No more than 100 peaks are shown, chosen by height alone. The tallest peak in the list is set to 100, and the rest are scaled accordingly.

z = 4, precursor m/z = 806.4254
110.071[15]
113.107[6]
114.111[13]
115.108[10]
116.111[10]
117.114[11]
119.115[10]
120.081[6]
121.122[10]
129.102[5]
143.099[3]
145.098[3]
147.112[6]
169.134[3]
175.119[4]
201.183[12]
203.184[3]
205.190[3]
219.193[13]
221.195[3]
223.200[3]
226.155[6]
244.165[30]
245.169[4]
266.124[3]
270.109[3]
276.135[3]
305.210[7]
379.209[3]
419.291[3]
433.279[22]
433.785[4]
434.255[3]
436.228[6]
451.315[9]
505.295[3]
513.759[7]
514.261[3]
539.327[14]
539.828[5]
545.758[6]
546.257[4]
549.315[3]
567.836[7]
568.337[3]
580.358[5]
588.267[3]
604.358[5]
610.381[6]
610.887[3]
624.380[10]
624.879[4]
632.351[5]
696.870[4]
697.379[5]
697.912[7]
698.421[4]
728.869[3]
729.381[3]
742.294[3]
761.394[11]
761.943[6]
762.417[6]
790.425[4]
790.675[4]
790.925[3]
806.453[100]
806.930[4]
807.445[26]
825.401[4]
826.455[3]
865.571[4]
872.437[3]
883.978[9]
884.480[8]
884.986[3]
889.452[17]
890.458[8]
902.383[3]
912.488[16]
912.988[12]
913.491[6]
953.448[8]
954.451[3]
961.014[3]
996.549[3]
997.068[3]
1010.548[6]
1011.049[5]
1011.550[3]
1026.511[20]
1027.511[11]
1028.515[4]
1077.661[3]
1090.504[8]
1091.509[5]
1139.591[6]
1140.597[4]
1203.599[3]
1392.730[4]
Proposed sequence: (itraq8)-QK(itraq8)PDGIFQEDGPVIHQEM(ox)IGGFR (prob. 0.99)
Formula: C129[13C]14H224N38[15N]2O42S | Theoretical neutral mass: 3221.6753 Da | Precursor mass error: -0.9 ppm | Share of listed intensity explained: 55% | Backbone bonds with an ion: 18 of 22 | Precursor neutral mass: 3221.672 Da
Ion assignments: 175.119 (y1); 379.209 (y3); 436.228 (y4); 549.315 (y5); 825.401 (y7); 953.448 (y8); 1090.504 (y9); 545.758 (y9++); 1203.599 (y10); 728.869 (y13++); 865.571 (b2); 1077.661 (b4); 539.327 (b4++); 567.836 (b5++); 624.380 (b6++); 697.912 (b7++); 761.943 (b8++); 826.455 (b9++); 883.978 (b10++); 912.488 (b11++); 961.014 (b12++); 1010.548 (b13++); 632.351 (y6-CH4SO); 761.394 (y7-CH4SO); 889.452 (y8-CH4SO); 1026.511 (y9-CH4SO); 513.759 (y9-CH4SO++); 1139.591 (y10-CH4SO); 1392.730 (y13-CH4SO); 696.870 (y13-CH4SO++); 790.425 (precursor-CH4SO++++); 270.109 (internal PDG); 110.071 (imm(H)); 305.210 (cleaved tag); 113.107 (tag reporter); 114.111 (tag reporter); 115.108 (tag reporter); 116.111 (tag reporter); 117.114 (tag reporter); 119.115 (tag reporter); 121.122 (tag reporter); 514.261 (y9-CH4SO++ iso1); 539.828 (b4++ iso1); 546.257 (y9++ iso1); 568.337 (b5++ iso1); 624.879 (b6++ iso1); 790.675 (precursor-CH4SO++++ iso1); 790.925 (precursor-CH4SO++++ iso2); 884.480 (b10++ iso1); 884.986 (b10++ iso2); 890.458 (y8-CH4SO iso1); 912.988 (b11++ iso1); 913.491 (b11++ iso2); 954.451 (y8 iso1); 1011.049 (b13++ iso1); 1011.550 (b13++ iso2); 1027.511 (y9-CH4SO iso1); 1028.515 (y9-CH4SO iso2); 1091.509 (y9 iso1); 1140.597 (y10-CH4SO iso1)

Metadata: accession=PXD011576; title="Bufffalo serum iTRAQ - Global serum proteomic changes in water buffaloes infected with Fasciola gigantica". The origin of the sample is Bos taurus. Serum depleted of abundant proteins (ProteoMiner), trypsin digested, iTRAQ 8-plex labelled, pooled, high-pH reversed-phase fractionated; nanoLC C18 on Orbitrap Fusion Lumos, positive DDA. Sample details: material: serum; extract: abundant protein depletion (ProteoMiner), tryptic peptides. Digestion of the proteins employed trypsin. Fragmentation mode: HCD.